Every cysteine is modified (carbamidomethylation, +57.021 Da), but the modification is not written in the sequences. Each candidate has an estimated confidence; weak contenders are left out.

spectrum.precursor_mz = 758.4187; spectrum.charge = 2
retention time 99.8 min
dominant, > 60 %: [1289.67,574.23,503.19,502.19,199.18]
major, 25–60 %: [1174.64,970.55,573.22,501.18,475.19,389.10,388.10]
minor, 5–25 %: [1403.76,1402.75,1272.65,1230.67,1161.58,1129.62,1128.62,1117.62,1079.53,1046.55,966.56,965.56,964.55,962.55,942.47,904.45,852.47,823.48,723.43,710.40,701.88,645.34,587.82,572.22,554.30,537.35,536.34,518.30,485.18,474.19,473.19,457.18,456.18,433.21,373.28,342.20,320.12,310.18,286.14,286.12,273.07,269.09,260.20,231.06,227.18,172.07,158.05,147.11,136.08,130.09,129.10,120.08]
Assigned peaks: y1 (147.11), y2 (310.18), y4 (554.30), y5 (710.40), y6 (823.48), y7 (970.55), y8 (1117.62), y9 (1174.64), y9²⁺ (587.82), y10 (1289.67), y10²⁺ (645.34), y11 (1402.75), y11²⁺ (701.88), b2 (227.18), b3 (342.20), b8 (962.55), y1-H2O (129.10), y1-NH3 (130.09), y10-NH3 (1272.65), a2 (199.18), LDG internal (286.14), DGF internal (320.12), LDGF internal (433.21), immonium F (120.08), immonium Y (136.08), y11 M+1 (1403.76)
First choice: LLDGFFIRPFYK, confident
Mods: none; Elemental formula: C77H110N16O16; Error: -3.8 ppm; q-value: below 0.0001; Residues whose order the peaks leave open: P9-F10

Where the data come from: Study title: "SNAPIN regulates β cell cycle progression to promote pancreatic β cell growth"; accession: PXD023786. The sample analysed here came from Mus musculus. Recorded for this sample: strain: Min6; material: pancreatic beta cell line cells; treatment: anti-Flag pull-down; extract: Flag immunoprecipitation eluate. Protease used: trypsin. The instrument in this experiment was Orbitrap Fusion Lumos; ions were fragmented by HCD.